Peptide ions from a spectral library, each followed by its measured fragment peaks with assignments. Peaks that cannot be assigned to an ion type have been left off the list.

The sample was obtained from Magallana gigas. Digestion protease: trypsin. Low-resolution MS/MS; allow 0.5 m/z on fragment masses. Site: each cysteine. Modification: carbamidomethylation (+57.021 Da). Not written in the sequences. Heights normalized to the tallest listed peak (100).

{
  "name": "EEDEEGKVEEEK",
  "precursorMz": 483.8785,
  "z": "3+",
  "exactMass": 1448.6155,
  "peaks": [[276.3,4,"y2"],[356.2,12,"b3-H2O"],[381.4,4,"y6^2"],[405.3,7,"y3"],[409.9,52,"y7^2"],[474.4,100,"y8^2"],[514.4,9,"b9-H2O^2"],[534.3,22,"y4"],[538.9,22,"y9^2"],[596.4,63,"y10^2"],[614.2,10,"b5-H2O"]]
}
Probability: 99%